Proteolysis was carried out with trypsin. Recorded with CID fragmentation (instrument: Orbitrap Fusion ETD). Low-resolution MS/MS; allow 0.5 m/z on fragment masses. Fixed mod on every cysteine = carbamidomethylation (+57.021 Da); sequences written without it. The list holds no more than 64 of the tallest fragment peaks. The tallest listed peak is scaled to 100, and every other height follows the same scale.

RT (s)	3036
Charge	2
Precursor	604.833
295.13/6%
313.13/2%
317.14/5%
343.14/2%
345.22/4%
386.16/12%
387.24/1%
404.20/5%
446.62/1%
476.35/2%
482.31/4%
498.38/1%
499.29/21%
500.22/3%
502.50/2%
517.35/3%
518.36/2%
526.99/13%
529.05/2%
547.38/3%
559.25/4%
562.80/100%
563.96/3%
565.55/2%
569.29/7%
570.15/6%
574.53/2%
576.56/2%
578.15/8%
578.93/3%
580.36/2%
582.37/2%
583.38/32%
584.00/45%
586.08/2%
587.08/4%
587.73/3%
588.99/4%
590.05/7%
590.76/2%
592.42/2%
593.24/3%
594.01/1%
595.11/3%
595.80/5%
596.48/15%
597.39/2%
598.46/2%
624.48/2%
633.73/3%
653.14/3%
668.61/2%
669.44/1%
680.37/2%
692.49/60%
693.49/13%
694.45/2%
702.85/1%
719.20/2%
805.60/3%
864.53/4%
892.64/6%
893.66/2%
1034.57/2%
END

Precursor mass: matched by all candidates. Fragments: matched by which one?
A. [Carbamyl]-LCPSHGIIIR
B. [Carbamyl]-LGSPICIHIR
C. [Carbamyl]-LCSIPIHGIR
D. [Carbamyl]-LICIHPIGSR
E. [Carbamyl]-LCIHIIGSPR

Option C: [Carbamyl]-LCSIPIHGIR. Matched b and y ions: 7 for A, 4 for B, 13 for C, 5 for D and 8 for E.

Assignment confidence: 0.85
Peaks accounted for:
| m/z | ion |
|---|---|
| 345.22 | y3 +GIR |
| 482.31 | y4 +H |
| 692.49 | y6 +PI |
| 805.60 | y7 +I |
| 892.64 | y8 +S |
| 526.99 | y9++ +C |
| 317.14 | b2 +[Carbamyl]-LC |
| 404.20 | b3 +S |
| 517.35 | b4 +I |
| 864.53 | b7 +PIH |
| 386.16 | b3-H2O |
| 499.29 | b4-H2O |
| 387.24 | b3-H2O isotope |
| 693.49 | y6 isotope |
| 893.66 | y8 isotope |